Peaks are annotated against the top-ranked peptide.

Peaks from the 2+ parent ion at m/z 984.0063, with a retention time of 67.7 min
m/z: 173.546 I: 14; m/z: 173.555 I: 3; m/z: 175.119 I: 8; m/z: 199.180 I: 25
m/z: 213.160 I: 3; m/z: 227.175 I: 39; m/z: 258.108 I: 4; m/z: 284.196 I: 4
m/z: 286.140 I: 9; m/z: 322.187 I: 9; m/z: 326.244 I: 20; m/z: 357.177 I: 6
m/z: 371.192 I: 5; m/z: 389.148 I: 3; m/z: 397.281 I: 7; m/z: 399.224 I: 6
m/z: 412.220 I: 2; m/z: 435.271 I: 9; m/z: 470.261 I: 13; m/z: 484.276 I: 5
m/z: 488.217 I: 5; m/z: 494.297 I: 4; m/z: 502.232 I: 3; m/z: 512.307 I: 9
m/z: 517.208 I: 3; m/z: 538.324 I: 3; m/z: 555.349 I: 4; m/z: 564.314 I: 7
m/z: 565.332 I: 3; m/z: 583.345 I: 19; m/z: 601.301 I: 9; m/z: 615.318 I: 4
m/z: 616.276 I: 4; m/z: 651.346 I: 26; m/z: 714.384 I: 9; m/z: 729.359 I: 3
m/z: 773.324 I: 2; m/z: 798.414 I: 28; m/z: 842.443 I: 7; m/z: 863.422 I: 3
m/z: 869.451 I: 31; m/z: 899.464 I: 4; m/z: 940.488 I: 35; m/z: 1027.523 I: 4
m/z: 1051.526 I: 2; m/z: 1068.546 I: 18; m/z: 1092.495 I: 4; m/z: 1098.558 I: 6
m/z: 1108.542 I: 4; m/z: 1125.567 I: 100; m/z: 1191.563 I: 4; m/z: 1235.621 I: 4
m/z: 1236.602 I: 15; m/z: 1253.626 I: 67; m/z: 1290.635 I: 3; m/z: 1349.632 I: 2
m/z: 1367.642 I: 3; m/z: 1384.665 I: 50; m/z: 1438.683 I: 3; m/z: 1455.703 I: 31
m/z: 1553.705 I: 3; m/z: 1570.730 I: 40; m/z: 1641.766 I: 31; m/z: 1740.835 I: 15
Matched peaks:
175.119  y1
322.187  y2
435.271  y3
564.314  y4
651.346  y5
798.414  y6
869.451  y7
940.488  y8
1068.546  y9
1125.567  y10
1253.626  y11
1384.665  y12
1455.703  y13
1570.730  y14
1641.766  y15
1740.835  y16
227.175  b2
326.244  b3
397.281  b4
512.307  b5
583.345  b6
714.384  b7
842.443  b8
899.464  b9
1027.523  b10
1098.558  b11
1051.526  y9-NH3
1108.542  y10-NH3
1235.621  y11-H2O
1236.602  y11-NH3
1367.642  y12-NH3
1438.683  y13-NH3
1553.705  y14-NH3
494.297  b5-H2O
565.332  b6-H2O
199.180  a2
555.349  a6
213.160  int IV
258.108  int ADA
284.196  int IVA
286.140  int VAD
357.177  int VADA
389.148  int ADAM
399.224  int IVAD
Leading candidate: IIVADAMQGQAAFSELFR
Probability correct: 99%
Error: -0.1 ppm; Intensity explained: 89%; Neutral mass: 1965.998 Da

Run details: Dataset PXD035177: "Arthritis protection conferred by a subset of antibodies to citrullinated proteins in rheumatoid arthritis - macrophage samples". The sample originates from Mus musculus. Experimental condition: material: macrophage protein extract; treatment: LPS stimulation overnight; dose: 500 ng/ml LPS; extract: immunoprecipitation with biotinylated monoclonal antibody. Proteolysis was carried out with trypsin. The instrument in this experiment was Orbitrap Fusion Lumos; ions were fragmented by HCD.